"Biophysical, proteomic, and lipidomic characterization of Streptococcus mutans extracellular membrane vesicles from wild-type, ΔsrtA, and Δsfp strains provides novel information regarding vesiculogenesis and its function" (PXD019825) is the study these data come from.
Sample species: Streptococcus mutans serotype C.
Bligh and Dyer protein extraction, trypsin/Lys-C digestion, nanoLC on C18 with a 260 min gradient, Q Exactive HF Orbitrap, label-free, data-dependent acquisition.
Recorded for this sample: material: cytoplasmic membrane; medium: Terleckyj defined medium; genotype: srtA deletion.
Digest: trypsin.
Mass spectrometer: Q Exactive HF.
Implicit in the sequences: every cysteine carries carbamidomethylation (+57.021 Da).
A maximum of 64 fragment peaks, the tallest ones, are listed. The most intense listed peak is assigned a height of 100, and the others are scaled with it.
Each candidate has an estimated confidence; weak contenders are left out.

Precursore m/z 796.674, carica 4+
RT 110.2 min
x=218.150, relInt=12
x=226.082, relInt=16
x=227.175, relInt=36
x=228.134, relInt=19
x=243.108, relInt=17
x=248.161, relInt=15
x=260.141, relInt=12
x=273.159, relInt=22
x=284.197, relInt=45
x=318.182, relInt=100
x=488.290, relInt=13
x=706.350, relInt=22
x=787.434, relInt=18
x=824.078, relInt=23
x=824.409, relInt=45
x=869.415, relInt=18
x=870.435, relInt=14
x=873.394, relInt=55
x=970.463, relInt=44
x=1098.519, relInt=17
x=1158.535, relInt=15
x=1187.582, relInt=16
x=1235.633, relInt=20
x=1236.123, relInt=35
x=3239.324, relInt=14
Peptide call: FGLIGLLPPHIQTLKEQAEQTYAQMQTK
Match confidence: highly likely, 90%
Formula: C144H231N37O42S
Matched intensity: 60%
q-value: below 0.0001
From protein: Malolactic enzyme (IGS65_008360, A0AAX1K1Q5)
Position in protein: 26-53
Species: Streptococcus mutans
Fragment assignments: 318.182 -> b_3, 284.197 -> internal GLI, 824.409 -> y_21(3+) M+1, 970.463 -> y_8, 227.175 -> internal LI, 824.078 -> y_21(3+), 706.350 -> y_6, 1235.633 -> y_21(2+), 869.415 -> y_7, 1098.519 -> y_9, 248.161 -> y_2, 488.290 -> b_5